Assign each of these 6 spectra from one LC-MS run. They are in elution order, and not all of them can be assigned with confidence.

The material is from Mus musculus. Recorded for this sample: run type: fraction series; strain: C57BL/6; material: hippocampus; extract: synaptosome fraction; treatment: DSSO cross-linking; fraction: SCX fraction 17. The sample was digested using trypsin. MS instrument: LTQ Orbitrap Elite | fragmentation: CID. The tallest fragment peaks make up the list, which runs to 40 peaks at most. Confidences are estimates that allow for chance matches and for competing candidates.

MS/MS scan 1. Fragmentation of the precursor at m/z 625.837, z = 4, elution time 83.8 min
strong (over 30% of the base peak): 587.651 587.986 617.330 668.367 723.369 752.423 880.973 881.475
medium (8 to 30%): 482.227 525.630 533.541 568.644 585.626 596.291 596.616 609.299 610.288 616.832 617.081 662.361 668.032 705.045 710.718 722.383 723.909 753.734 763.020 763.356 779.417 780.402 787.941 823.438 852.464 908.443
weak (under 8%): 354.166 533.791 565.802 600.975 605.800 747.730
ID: QLEQQLGEAGSLRGPVLQHQSPK (probable, 90%)
Fragment matches: 723.91 = y13^2, 752.42 = y14^2, 787.94 = y15^2, 525.63 = y15^3, 852.46 = y16^2, 568.64 = y16^3, 880.97 = y17^2, 587.65 = y17^3, 668.03 = y19^3, 710.72 = y20^3, 753.73 = y21^3, 354.17 = b3-NH3, 482.23 = b4-NH3, 609.30 = b5-H2O, 610.29 = b5-NH3, 722.38 = b6-H2O, 723.37 = b6-NH3, 908.44 = b8-H2O, 823.44 = b16-H2O^2, 587.99 = y17^3 M+1, 668.37 = y19^3 M+1, 881.48 = y17^2 M+1

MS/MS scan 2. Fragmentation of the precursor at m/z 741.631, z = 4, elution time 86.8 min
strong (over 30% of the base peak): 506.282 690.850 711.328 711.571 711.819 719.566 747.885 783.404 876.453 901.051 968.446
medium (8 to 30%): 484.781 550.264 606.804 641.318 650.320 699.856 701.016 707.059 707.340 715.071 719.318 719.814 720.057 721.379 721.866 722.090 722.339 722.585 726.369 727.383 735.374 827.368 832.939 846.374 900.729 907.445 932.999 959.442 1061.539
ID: RLSEEAC[+57.0215]PGVLSVAPTVTQPPGREEQR (possible, 60%)
Fragment matches: 747.89 = y13^2, 783.40 = y14^2, 832.94 = y15^2, 876.45 = y16^2, 933.00 = y17^2, 846.37 = b7, 550.26 = b10^2, 606.80 = b11^2, 650.32 = b12^2, 699.86 = b13^2, 735.37 = b14^2, 641.32 = b12-H2O^2, 690.85 = b13-H2O^2, 726.37 = b14-H2O^2

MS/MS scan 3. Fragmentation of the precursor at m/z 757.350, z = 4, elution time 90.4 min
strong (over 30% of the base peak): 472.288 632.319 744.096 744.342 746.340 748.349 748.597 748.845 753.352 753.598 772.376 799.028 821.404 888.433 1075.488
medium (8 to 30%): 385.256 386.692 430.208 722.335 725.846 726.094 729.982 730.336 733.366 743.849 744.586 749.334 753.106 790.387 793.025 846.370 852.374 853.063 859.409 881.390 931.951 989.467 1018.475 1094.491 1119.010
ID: KYSDVEVPASVTGHSFASDGDSGTC[+57.0215]SPLR (probable, 90%)
Fragment matches: 385.26 = y3, 472.29 = y4, 632.32 = y5, 733.37 = y6, 790.39 = y7, 722.34 = b6, 821.40 = b7, 888.43 = b17^2, 931.95 = b18^2, 989.47 = b19^2, 1075.49 = b21^2, 1119.01 = b22^2, 746.34 = b22^3, 799.03 = b24^3, 852.37 = b25^3, 881.39 = b26^3, 772.38 = y7-H2O, 386.69 = y7-H2O^2, 859.41 = y8-H2O, 430.21 = y8-H2O^2, 1094.49 = y22-H2O^2

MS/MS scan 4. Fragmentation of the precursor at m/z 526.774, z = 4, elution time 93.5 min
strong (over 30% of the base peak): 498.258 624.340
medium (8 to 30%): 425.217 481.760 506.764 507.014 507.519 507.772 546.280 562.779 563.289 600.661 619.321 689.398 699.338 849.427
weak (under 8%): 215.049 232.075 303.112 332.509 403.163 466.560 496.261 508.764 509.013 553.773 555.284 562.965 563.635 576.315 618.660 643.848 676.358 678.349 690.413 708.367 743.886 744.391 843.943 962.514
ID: EITHLLC[+57.0215]IEPM[+15.9949]PHSAIAR (possible, 60%)
Fragment matches: 498.26 = y9^2, 332.51 = y9^3, 562.78 = y10^2, 619.32 = y11^2, 699.34 = y12^2, 466.56 = y12^3, 555.28 = b9^2, 553.77 = y10-H2O^2, 576.32 = b5-H2O, 689.40 = b6-H2O, 849.43 = b7-H2O, 425.22 = b7-H2O^2, 962.51 = b8-H2O, 481.76 = b8-H2O^2, 546.28 = b9-H2O^2, 403.16 = internal-C[+57.0215]IE

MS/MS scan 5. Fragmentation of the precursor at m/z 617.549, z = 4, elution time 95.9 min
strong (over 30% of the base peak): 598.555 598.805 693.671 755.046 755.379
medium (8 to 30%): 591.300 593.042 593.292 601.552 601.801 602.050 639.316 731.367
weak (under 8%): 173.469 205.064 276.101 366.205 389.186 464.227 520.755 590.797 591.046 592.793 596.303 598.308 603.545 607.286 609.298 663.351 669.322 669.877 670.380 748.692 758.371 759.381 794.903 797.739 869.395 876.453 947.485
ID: GM[+15.9949]ALYEEEQVERIGDIEERGK (probable, 90%)
Fragment matches: 366.21 = y6^2, 596.30 = y15^3, 639.32 = y16^3, 693.67 = y17^3, 731.37 = y18^3, 755.05 = y19^3, 205.06 = b2, 276.10 = b3, 389.19 = b4, 601.55 = parent-CH4SO^4, 601.80 = parent-CH4SO^4 M+1, 602.05 = parent-CH4SO^4 M+2, 755.38 = y19^3 M+1

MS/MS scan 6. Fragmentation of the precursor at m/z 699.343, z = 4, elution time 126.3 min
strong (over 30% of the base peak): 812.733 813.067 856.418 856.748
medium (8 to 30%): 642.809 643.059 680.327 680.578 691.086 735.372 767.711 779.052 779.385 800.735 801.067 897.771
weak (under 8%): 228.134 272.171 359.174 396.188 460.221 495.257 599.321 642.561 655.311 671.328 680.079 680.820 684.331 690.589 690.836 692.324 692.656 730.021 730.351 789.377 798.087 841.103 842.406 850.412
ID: NLMTMC[+57.0215]FTYYHLGKPQLPPTEPR (probable, 90%)
Fragment matches: 272.17 = y2, 599.32 = y5, 735.37 = y18^3, 779.05 = y19^3, 812.73 = y20^3, 856.42 = y21^3, 642.56 = y21^4, 228.13 = b2, 359.17 = b3, 460.22 = b4, 642.81 = y21^4 M+1, 643.06 = y21^4 M+2, 779.39 = y19^3 M+1, 813.07 = y20^3 M+1, 856.75 = y21^3 M+1